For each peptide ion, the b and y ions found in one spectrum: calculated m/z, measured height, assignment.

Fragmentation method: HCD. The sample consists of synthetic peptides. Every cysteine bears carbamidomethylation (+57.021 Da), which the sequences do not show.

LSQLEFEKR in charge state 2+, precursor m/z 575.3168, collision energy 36
    175.12 | 428 <y1>
    201.12 | 129 <b2>
    290.17 | 40 <y4²⁺>
    303.21 | 561 <y2>
    329.18 | 156 <b3>
    354.69 | 13 <y5²⁺>
    411.23 | 86 <y6²⁺>
    432.26 | 152 <y3>
    442.27 | 12 <b4>
    475.26 | 16 <y7²⁺>
    518.77 | 184 <y8²⁺>
    579.32 | 603 <y4>
    708.37 | 890 <y5>
    821.45 | 1000 <y6>
    949.51 | 346 <y7>
    1036.54 | 353 <y8>

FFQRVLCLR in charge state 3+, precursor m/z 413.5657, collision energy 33
    175.12 | 255 <y1>
    281.16 | 11 <y4²⁺>
    288.20 | 40 <y2>
    290.16 | 13 <b4²⁺>
    295.14 | 21 <b2>
    408.75 | 83 <y6²⁺>
    448.23 | 134 <y3>
    472.78 | 718 <y7²⁺>
    546.31 | 1000 <y8²⁺>
    561.32 | 152 <y4>
    579.30 | 28 <b4>
    660.39 | 112 <y5>
    678.37 | 13 <b5>

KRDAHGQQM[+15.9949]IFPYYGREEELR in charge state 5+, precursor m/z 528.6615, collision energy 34
    175.12 | 198 <y1>
    288.20 | 293 <y2>
    304.67 | 17 <b5²⁺>
    307.83 | 63 <b8³⁺>
    356.84 | 117 <b9³⁺>
    397.21 | 85 <b7²⁺>
    400.23 | 40 <b3>
    417.25 | 46 <y3>
    437.88 | 43 <y10³⁺>
    444.73 | 17 <y7²⁺>
    461.24 | 485 <b8²⁺>
    526.26 | 166 <y8²⁺>
    534.75 | 436 <b9²⁺>
    546.29 | 45 <y4>
    591.30 | 185 <b10²⁺>
    607.79 | 127 <y9²⁺>
    656.32 | 1000 <y10²⁺>
    664.83 | 28 <b11²⁺>
    665.35 | 37 <b6>
    675.33 | 25 <y5>
    729.85 | 91 <y11²⁺>

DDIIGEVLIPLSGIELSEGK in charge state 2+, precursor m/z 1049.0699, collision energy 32
    204.13 | 29 <y2>
    231.06 | 78 <b2>
    344.15 | 276 <b3>
    420.21 | 77 <y4>
    457.23 | 105 <b4>
    514.25 | 42 <b5>
    533.29 | 72 <y5>
    643.29 | 145 <b6>
    662.34 | 114 <y6>
    742.36 | 253 <b7>
    775.42 | 34 <y7>
    832.44 | 51 <y8>
    855.45 | 136 <b8>
    919.47 | 107 <y9>
    1032.56 | 24 <y10>
    1129.61 | 1000 <y11>
    1242.69 | 180 <y12>
    1355.78 | 142 <y13>
    1454.85 | 66 <y14>
    1640.91 | 69 <y16>

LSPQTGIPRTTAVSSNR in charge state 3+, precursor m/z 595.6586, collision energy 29
    175.12 | 27 <y1>
    201.12 | 122 <b2>
    376.19 | 4 <y3>
    426.23 | 8 <b4>
    463.23 | 26 <y4>
    496.27 | 8 <y9²⁺>
    527.28 | 11 <b5>
    544.79 | 200 <y10²⁺>
    562.29 | 15 <y5>
    584.30 | 22 <b6>
    601.34 | 37 <y11²⁺>
    629.85 | 337 <y12²⁺>
    633.33 | 15 <y6>
    680.37 | 1000 <y13²⁺>
    734.38 | 10 <y7>
    744.40 | 366 <y14²⁺>
    792.93 | 725 <y15²⁺>
    835.43 | 12 <y8>
    836.44 | 103 <y16²⁺>

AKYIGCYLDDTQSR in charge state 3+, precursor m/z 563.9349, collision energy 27
    175.12 | 24 <y1>
    200.14 | 66 <b2>
    246.13 | 21 <y4²⁺>
    262.15 | 63 <y2>
    303.65 | 10 <y5²⁺>
    347.17 | 27 <b6²⁺>
    361.16 | 18 <y6²⁺>
    363.20 | 46 <b3>
    390.21 | 110 <y3>
    417.70 | 33 <y7²⁺>
    428.70 | 32 <b7²⁺>
    476.29 | 122 <b4>
    485.25 | 10 <b8²⁺>
    491.26 | 233 <y4>
    499.23 | 18 <y8²⁺>
    533.31 | 27 <b5>
    542.76 | 10 <b9²⁺>
    579.25 | 18 <y9²⁺>
    606.28 | 321 <y5>
    607.76 | 10 <y10²⁺>
    650.80 | 10 <b11²⁺>
    664.30 | 7 <y11²⁺>
    693.34 | 205 <b6>
    721.31 | 1000 <y6>
    745.83 | 8 <y12²⁺>
    809.88 | 7 <y13²⁺>
    834.40 | 224 <y7>
    856.40 | 361 <b7>
    969.49 | 35 <b8>
    997.46 | 78 <y8>
    1084.51 | 20 <b9>
    1199.54 | 10 <b10>
    1214.51 | 9 <y10>

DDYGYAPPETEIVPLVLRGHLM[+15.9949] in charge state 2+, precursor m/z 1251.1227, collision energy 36
    166.05 | 11 <y1>
    231.06 | 23 <b2>
    279.14 | 17 <y2>
    394.12 | 76 <b3>
    416.20 | 19 <y3>
    451.15 | 266 <b4>
    473.22 | 29 <y4>
    614.21 | 121 <b5>
    629.32 | 33 <y5>
    685.25 | 75 <b6>
    742.40 | 50 <y6>
    747.43 | 9 <y13²⁺>
    782.30 | 13 <b7>
    841.47 | 29 <y7>
    860.48 | 51 <y15²⁺>
    909.00 | 1000 <y16²⁺>
    944.52 | 34 <y17²⁺>
    954.56 | 14 <y8>
    1051.61 | 402 <y9>
    1150.68 | 98 <y10>
    1263.76 | 38 <y11>
    1392.80 | 28 <y12>
    1493.85 | 18 <y13>

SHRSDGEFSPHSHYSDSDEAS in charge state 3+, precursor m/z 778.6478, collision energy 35
    106.05 | 518 <y1>
    177.09 | 496 <y2>
    225.10 | 791 <b2>
    292.13 | 99 <b5²⁺>
    320.64 | 115 <b6²⁺>
    381.20 | 106 <b3>
    385.16 | 508 <b7²⁺>
    458.70 | 398 <b8²⁺>
    502.22 | 436 <b9²⁺>
    550.74 | 137 <b10²⁺>
    583.26 | 823 <b5>
    619.27 | 337 <b11²⁺>
    640.28 | 247 <b6>
    662.79 | 450 <b12²⁺>
    731.32 | 503 <b13²⁺>
    769.32 | 1000 <b7>
    812.85 | 429 <b14²⁺>
    856.36 | 179 <b15²⁺>
    913.88 | 519 <b16²⁺>
    916.39 | 403 <b8>
    1003.42 | 687 <b9>
    1014.91 | 686 <b18²⁺>
    1055.42 | 106 <y19²⁺>
    1079.43 | 118 <b19²⁺>
    1100.48 | 100 <b10>
    1237.53 | 490 <b11>
    1324.57 | 177 <b12>

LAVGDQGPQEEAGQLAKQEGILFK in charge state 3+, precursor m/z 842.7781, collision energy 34
    147.11 | 291 <y1>
    185.13 | 1000 <b2>
    204.14 | 8 <y3²⁺>
    284.20 | 138 <b3>
    294.18 | 571 <y2>
    341.22 | 58 <b4>
    407.27 | 426 <y3>
    456.25 | 55 <b5>
    481.79 | 30 <y8²⁺>
    517.31 | 21 <y9²⁺>
    520.35 | 42 <y4>
    573.85 | 19 <y10²⁺>
    577.37 | 215 <y5>
    584.30 | 29 <b6>
    641.33 | 38 <b7>
    666.39 | 48 <y12²⁺>
    701.91 | 85 <y13²⁺>
    706.41 | 138 <y6>
    766.43 | 66 <y14²⁺>
    830.95 | 118 <y15²⁺>
    834.47 | 187 <y7>
    866.44 | 23 <b9>
    894.98 | 28 <y16²⁺>
    943.50 | 246 <y17²⁺>
    962.57 | 198 <y8>
    972.02 | 253 <y18²⁺>
    1033.60 | 243 <y9>
    1036.04 | 45 <y19²⁺>
    1093.56 | 28 <y20²⁺>
    1122.07 | 97 <y21²⁺>
    1124.52 | 21 <b11>
    1146.69 | 130 <y10>
    1171.60 | 29 <y22²⁺>
    1274.75 | 27 <y11>
    1331.77 | 162 <y12>
    1402.81 | 123 <y13>
    1531.85 | 90 <y14>
    1660.89 | 52 <y15>

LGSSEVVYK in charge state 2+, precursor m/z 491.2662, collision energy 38
    147.11 | 385 <y1>
    171.11 | 562 <b2>
    258.14 | 62 <b3>
    310.18 | 1000 <y2>
    362.70 | 12 <y6²⁺>
    409.24 | 570 <y3>
    508.31 | 268 <y4>
    573.29 | 15 <b6>
    637.36 | 130 <y5>
    724.39 | 171 <y6>
    811.42 | 277 <y7>
    868.44 | 677 <y8>

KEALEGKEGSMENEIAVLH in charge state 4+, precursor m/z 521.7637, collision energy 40
    156.08 | 1000 <y1>
    220.14 | 9 <y4²⁺>
    258.14 | 36 <b2>
    269.16 | 312 <y2>
    329.18 | 42 <b3>
    368.23 | 73 <y3>
    439.27 | 303 <y4>
    442.27 | 67 <b4>
    471.75 | 10 <b9²⁺>
    505.25 | 8 <y14³⁺>
    515.26 | 15 <b10²⁺>
    552.35 | 72 <y5>
    571.31 | 55 <b5>
    571.78 | 17 <y10²⁺>
    628.33 | 46 <b6>
    702.33 | 28 <b13²⁺>
    756.43 | 39 <b7>
    766.85 | 12 <b14²⁺>
    885.47 | 11 <b8>